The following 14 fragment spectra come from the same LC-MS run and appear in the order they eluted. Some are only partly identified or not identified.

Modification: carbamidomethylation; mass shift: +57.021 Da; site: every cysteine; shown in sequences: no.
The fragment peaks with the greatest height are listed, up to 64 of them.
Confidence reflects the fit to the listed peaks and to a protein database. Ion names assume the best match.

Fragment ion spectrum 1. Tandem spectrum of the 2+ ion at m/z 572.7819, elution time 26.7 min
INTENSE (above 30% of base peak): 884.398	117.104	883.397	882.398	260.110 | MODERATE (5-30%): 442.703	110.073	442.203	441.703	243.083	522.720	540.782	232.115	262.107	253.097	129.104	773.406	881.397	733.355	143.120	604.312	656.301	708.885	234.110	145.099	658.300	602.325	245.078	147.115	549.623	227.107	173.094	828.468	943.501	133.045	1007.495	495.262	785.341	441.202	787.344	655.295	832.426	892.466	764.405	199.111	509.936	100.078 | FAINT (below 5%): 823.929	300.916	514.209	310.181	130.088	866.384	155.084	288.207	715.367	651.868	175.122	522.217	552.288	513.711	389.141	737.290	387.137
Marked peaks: {"immonium H": 110.073, "parent-64^2": 540.782, "b2": 253.097, "y7-64": 828.468, "y8-64": 943.501, "y8": 1007.495, "y7": 892.466, "y2": 288.207, "y1": 175.122}
Top hit: HDLM(+15.99)SQEIR
How sure: 0.90
Elemental formula: C46H77N15O17S | Share of listed intensity explained: 10% | Bond coverage: 4 of 8

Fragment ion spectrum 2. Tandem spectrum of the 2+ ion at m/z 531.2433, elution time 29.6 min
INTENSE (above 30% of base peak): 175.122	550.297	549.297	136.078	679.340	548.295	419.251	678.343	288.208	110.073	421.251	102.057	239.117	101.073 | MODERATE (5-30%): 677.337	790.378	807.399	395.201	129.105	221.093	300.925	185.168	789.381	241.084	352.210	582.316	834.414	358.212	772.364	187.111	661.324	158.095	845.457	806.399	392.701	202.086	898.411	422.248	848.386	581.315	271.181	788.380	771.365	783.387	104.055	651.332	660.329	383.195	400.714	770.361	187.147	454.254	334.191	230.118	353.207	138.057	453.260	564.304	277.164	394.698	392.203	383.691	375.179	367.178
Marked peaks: {"immonium Y": 136.078, "y3": 395.201, "b2": 221.093, "y8": 898.411, "immonium M": 104.055}
Top hit: YGADLM(+15.99)TM(+15.99)K
How sure: 0.90
Elemental formula: C44H72N10O16S2 | Share of listed intensity explained: 9% | Bond coverage: 3 of 8

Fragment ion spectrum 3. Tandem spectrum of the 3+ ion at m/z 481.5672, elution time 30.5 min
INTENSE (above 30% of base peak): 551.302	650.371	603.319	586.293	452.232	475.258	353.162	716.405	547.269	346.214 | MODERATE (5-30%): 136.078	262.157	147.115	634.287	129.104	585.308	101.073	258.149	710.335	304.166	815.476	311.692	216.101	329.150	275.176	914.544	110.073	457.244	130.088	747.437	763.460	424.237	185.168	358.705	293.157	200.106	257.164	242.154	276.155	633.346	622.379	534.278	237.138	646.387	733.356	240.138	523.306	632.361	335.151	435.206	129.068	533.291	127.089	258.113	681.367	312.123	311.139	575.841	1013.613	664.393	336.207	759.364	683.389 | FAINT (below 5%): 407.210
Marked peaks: {"b4": 547.269, "immonium Y": 136.078, "y5": 634.287, "immonium Q": 101.073, "b5": 710.335, "y2": 304.166, "y6": 733.356}
Top hit: RFNEYVSQDER
How sure: 0.90
Elemental formula: C61H91N19O22 | Share of listed intensity explained: 12% | Bond coverage: 4 of 10

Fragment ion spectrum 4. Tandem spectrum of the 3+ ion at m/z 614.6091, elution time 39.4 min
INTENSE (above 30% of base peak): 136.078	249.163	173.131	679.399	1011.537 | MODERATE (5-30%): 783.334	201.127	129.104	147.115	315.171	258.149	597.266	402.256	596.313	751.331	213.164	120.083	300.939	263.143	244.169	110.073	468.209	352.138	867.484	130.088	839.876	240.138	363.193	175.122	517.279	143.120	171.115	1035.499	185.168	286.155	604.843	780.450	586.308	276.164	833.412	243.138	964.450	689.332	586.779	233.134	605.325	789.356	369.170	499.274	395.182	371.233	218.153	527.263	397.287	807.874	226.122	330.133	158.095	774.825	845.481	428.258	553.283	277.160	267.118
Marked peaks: {"immonium Y": 136.078, "a2": 249.163, "y13^2": 783.334, "y1-18": 129.104, "y1": 147.115, "y2-18": 258.149, "y13-64^2": 751.331, "immonium H": 110.073, "y1-17": 130.088, "y14^2": 839.876, "y3": 363.193, "y9": 1035.499, "y7": 833.412, "y8": 964.450, "y10^2": 586.779, "y5": 605.325, "y14-64^2": 807.874, "b13-18^2": 774.825, "b2": 277.160}
Top hit: YIDM(+15.99)MHAMNNELSEK
How sure: 0.55
Alternative assignments: YIDMM(+15.99)HAMNNELSEK, probability 0.40

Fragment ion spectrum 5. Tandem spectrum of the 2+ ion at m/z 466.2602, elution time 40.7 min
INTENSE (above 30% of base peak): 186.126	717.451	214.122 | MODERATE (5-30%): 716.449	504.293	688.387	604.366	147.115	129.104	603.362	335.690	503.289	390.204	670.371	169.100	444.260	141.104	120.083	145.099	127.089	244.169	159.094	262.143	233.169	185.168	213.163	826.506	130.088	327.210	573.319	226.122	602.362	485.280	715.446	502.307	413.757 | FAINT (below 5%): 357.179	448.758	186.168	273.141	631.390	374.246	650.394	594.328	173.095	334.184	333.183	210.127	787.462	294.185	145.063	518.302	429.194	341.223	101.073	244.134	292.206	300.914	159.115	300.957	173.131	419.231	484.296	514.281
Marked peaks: {"y5": 688.387, "y1": 147.115, "y1-18": 129.104, "immonium W": 159.094, "y1-17": 130.088, "b3-18": 226.122, "y4-17": 485.280, "y4": 502.307, "y3": 374.246, "y6": 787.462, "b2": 145.063, "immonium Q": 101.073, "b3": 244.134, "y4-18": 484.296}
Top hit: GSVWQNIK
How sure: 0.90
Elemental formula: C42H66N12O12 | Share of listed intensity explained: 16% | Bond coverage: 5 of 7

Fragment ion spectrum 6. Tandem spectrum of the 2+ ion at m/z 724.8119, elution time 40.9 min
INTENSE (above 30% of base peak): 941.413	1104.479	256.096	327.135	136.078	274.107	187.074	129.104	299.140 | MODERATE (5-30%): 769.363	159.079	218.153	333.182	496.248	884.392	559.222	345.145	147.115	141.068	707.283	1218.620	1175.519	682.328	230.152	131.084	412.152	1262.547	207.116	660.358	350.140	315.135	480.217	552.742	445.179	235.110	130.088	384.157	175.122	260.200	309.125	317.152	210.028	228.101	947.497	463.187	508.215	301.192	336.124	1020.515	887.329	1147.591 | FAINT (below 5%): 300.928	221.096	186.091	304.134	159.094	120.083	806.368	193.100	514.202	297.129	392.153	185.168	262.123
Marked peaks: {"y8": 941.413, "y9": 1104.479, "b3-18": 256.096, "b4-18": 327.135, "immonium Y": 136.078, "b3": 274.107, "b2": 187.074, "y1-18": 129.104, "y6": 769.363, "a2": 159.079, "y2": 218.153, "y3": 333.182, "y4": 496.248, "y7": 884.392, "b4": 345.145, "y1": 147.115, "y10": 1175.519, "y5": 682.328, "y11": 1262.547, "int AY-28": 207.116, "int YDA": 350.140, "a5": 480.217, "y9^2": 552.742, "int AY": 235.110, "y1-17": 130.088, "a4": 317.152, "b5": 508.215, "int YGD": 336.124, "int YG": 221.096, "immonium W": 159.094, "int YG-28": 193.100}
Top hit: ADSAYGDSWYDAK
How sure: 0.99
Elemental formula: C64H85N15O24 | Share of listed intensity explained: 75% | Bond coverage: 11 of 12

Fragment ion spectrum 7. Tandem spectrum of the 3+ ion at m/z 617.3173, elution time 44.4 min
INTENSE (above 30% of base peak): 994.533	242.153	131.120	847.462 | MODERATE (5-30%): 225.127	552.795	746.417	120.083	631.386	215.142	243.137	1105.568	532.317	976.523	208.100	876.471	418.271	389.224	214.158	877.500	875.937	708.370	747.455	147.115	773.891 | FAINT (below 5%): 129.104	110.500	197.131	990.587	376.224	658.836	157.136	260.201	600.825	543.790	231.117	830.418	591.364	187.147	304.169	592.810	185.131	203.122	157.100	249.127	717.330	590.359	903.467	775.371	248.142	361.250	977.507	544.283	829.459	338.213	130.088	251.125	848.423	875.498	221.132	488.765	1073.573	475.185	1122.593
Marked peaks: {"immonium F": 120.083, "y15^2": 875.937, "y12^2": 708.370, "y13^2": 773.891, "a2": 129.104, "y11^2": 658.836, "b3": 304.169, "y10-17^2": 592.810, "b2": 157.100, "y7": 903.467, "y6": 775.371, "y9": 1073.573}
Top hit: VGFMVDQGIKDEEINR
How sure: 0.90
Elemental formula: C79H128N22O27S | Share of listed intensity explained: 9% | Bond coverage: 8 of 15

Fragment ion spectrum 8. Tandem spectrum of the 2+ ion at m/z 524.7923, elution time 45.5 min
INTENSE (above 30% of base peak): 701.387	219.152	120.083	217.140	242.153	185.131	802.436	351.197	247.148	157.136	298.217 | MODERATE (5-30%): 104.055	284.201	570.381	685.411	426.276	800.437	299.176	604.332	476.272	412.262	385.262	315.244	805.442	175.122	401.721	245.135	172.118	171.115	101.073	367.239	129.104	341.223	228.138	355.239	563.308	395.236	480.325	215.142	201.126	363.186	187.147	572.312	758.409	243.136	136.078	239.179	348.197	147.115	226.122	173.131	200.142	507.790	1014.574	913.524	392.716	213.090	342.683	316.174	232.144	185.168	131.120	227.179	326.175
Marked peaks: {"y6": 701.387, "a2": 219.152, "immonium F": 120.083, "y7": 802.436, "y6^2": 351.197, "b2": 247.148, "immonium M": 104.055, "y5": 604.332, "y4": 476.272, "y1": 175.122, "y7^2": 401.721, "immonium Q": 101.073, "y3": 363.186, "b3": 348.197, "y7-18^2": 392.716, "y6-17^2": 342.683, "y2": 232.144}
Top hit: FVTPQIMGR
How sure: 0.99
Elemental formula: C47H77N13O12S | Share of listed intensity explained: 40% | Bond coverage: 7 of 8

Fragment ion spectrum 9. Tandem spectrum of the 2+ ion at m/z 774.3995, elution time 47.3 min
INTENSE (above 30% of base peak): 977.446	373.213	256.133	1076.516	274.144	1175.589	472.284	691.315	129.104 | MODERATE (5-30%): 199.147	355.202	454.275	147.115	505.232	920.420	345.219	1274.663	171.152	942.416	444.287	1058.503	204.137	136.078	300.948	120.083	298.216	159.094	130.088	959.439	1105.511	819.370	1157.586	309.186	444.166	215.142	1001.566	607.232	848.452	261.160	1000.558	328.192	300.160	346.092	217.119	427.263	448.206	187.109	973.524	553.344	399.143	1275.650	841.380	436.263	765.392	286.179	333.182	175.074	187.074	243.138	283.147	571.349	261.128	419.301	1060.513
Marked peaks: {"y9": 977.446, "b4": 373.213, "b3-18": 256.133, "y10": 1076.516, "b3": 274.144, "y11": 1175.589, "b5": 472.284, "y6": 691.315, "y1-18": 129.104, "int VV": 199.147, "b4-18": 355.202, "b5-18": 454.275, "y1": 147.115, "y5": 505.232, "y8": 920.420, "a4": 345.219, "y12": 1274.663, "int VV-28": 171.152, "a5": 444.287, "y10-18": 1058.503, "y2": 204.137, "int VVV": 298.216, "immonium W": 159.094, "y1-17": 130.088, "y9-18": 959.439, "y7": 819.370, "y11-18": 1157.586, "y4": 448.206, "y2-17": 187.109, "b6-18": 553.344, "parent-18^2": 765.392, "int SVV": 286.179, "y3": 333.182, "b2": 175.074, "int EG": 187.074, "b6": 571.349}
Top hit: SSVVVVGTQWGDEGK
How sure: 0.99
Elemental formula: C67H106N18O24 | Share of listed intensity explained: 80% | Bond coverage: 13 of 14

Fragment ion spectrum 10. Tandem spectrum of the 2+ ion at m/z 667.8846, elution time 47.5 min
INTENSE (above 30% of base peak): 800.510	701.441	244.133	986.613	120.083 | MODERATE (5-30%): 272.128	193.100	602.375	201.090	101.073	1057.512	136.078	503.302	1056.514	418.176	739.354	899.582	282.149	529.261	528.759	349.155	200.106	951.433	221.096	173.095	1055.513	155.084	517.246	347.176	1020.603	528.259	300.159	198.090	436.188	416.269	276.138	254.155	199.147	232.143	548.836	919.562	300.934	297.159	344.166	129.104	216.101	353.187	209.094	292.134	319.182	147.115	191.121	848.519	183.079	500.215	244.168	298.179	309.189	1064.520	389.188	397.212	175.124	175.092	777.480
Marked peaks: {"y8": 800.510, "y7": 701.441, "y10": 986.613, "a2": 193.100, "y6": 602.375, "immonium Q": 101.073, "immonium Y": 136.078, "y5": 503.302, "b4-18": 418.176, "y9": 899.582, "b3": 349.155, "b2": 221.096, "b5-18": 517.246, "b4": 436.188, "y4": 416.269, "y2": 232.143, "y11-18^2": 548.836, "y1": 175.124}
Top hit: GYQSVVVVSAIGR
How sure: 0.99
Elemental formula: C59H99N17O18 | Share of listed intensity explained: 46% | Bond coverage: 10 of 12

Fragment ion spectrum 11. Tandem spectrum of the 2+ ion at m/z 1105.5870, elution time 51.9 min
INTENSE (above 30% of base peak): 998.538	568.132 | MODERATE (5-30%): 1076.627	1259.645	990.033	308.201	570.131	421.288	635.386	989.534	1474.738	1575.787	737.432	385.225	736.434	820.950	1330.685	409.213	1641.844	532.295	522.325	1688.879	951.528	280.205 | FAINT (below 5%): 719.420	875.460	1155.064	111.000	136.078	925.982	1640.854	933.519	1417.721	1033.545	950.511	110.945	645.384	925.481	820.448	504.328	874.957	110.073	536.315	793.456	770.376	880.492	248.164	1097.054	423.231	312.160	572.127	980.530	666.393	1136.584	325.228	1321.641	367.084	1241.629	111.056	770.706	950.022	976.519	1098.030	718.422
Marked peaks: {"y19^2": 998.538, "y11": 1259.645, "y19-17^2": 990.033, "int PPI": 308.201, "int PPIL": 421.288, "b6": 635.386, "y19-18^2": 989.534, "y14": 1474.738, "y15": 1575.787, "y3": 385.225, "b7": 736.434, "y12": 1330.685, "b4": 409.213, "y4": 532.295, "y16": 1688.879, "b10": 951.528, "b10-18": 933.519, "y13": 1417.721, "y9": 1033.545, "y5": 645.384, "immonium H": 110.073, "b8": 793.456, "b9": 880.492, "y2": 248.164, "int DPPI": 423.231, "b3": 312.160, "y11-18": 1241.629, "y8": 976.519, "b7-18": 718.422}
Top hit: VDPPILTGSAPEGTTELFHTK
How sure: 0.99
Elemental formula: C99H156N24O33 | Share of listed intensity explained: 58% | Bond coverage: 15 of 20

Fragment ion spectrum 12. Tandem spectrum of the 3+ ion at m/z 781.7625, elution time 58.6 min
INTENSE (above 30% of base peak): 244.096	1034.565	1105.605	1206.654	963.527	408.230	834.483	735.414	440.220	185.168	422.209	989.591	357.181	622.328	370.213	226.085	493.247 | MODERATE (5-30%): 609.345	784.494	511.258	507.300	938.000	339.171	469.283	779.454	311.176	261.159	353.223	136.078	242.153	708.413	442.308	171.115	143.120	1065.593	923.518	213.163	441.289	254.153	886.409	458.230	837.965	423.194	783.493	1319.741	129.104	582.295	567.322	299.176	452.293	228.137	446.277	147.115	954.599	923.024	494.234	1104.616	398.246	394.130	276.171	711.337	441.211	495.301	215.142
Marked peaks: {"y9": 989.591, "b5": 370.213, "y5": 609.345, "y18^2": 938.000, "b6": 469.283, "y7": 779.454, "immonium Y": 136.078, "b3": 242.153, "y6": 708.413, "b2": 171.115, "a2": 143.120, "a6": 441.289, "y4": 446.277, "y10": 1104.616, "y2": 276.171, "y9^2": 495.301}
Top hit: AVAAGVPGVVVDGM(+15.99)DPLAVYAVTR
How sure: 0.90
Elemental formula: C104H171N27O32S | Share of listed intensity explained: 21% | Bond coverage: 11 of 23
Likely interfering peptide: ENLTAAEVIDVFNK/2 at m/z 781.92, with y1 147.115, b2 244.096, y2 261.159, b3 357.181, y3 408.230, b4 458.230, y4 507.300, y5 622.328, y6 735.414, y7 834.483, y8 963.527, y9 1034.565, y10 1105.605, y11 1206.654, y12 1319.741

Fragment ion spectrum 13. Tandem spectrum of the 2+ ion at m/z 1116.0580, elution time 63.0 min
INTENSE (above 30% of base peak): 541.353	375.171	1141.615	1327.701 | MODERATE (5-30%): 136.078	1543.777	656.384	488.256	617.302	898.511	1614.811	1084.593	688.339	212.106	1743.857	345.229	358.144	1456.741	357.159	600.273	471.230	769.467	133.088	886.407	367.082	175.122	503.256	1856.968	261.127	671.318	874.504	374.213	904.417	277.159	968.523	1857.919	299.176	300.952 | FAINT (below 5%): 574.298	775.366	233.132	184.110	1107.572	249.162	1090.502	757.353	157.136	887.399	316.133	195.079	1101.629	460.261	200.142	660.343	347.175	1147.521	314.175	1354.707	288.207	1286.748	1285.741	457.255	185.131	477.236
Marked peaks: {"y5": 541.353, "b3": 375.171, "y10": 1141.615, "y11": 1327.701, "immonium Y": 136.078, "y13": 1543.777, "y6": 656.384, "b4": 488.256, "b5": 617.302, "y8": 898.511, "y14": 1614.811, "y9": 1084.593, "b6": 688.339, "b2": 212.106, "y15": 1743.857, "y3": 345.229, "b3-17": 358.144, "y12": 1456.741, "b3-18": 357.159, "b5-17": 600.273, "b4-17": 471.230, "y7": 769.467, "b8-18": 886.407, "y1": 175.122, "int PYLE": 503.256, "int PY": 261.127, "b6-17": 671.318, "int PYL": 374.213, "b8": 904.417, "int YL": 277.159, "int PYLEA": 574.298, "b7": 775.366, "int PY-28": 233.132, "a2": 184.110, "int YL-28": 249.162, "b9": 1090.502, "b8-17": 887.399, "int EW": 316.133, "b2-17": 195.079, "a4": 460.261, "a6": 660.343, "a3": 347.175, "b10": 1147.521, "int LEA": 314.175, "y2": 288.207}
Top hit: NPYLEASEWGWEIDPVGLR
How sure: 0.99
Elemental formula: C103H147N25O31 | Share of listed intensity explained: 87% | Bond coverage: 16 of 18

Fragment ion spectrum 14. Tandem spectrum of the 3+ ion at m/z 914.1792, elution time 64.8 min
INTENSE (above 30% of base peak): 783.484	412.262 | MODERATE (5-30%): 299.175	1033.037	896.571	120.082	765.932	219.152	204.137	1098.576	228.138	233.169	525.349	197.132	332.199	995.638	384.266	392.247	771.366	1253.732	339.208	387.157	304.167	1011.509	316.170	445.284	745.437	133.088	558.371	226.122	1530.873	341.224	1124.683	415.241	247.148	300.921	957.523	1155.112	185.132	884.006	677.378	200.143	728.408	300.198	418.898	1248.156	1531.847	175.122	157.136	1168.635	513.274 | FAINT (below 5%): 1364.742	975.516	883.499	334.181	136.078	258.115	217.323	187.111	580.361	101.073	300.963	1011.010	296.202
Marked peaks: {"y7": 783.484, "b4": 412.262, "b3": 299.175, "y8": 896.571, "y2": 204.137, "int IN": 228.138, "b5": 525.349, "y3": 332.199, "y9": 995.638, "a4": 384.266, "y7^2": 392.247, "y11": 1253.732, "int IPQ": 339.208, "int QEE": 387.157, "y4": 445.284, "b7": 745.437, "y5": 558.371, "int PQ": 226.122, "int INI": 341.224, "y10": 1124.683, "b9-18": 957.523, "b2": 185.132, "y16^2 isotope": 884.006, "int IN-28": 200.143, "b7-17": 728.408, "a2": 157.136, "int PTSVQ": 513.274, "y16^2": 883.499, "int LGY": 334.181, "immonium Y": 136.078, "int QE": 258.115, "y2-17": 187.111, "immonium Q": 101.073}
Top hit: AINILGYTEPTSVQEEVIPQLLQGK
How sure: 0.99
Elemental formula: C123H202N30O40 | Share of listed intensity explained: 61% | Bond coverage: 15 of 24

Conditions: The sample: material: bacterial cells; medium: meat simulation medium; time: exponential growth phase. The protein sample was treated with trypsin for digestion. Fragmentation: HCD; instrument: Q Exactive HF-X.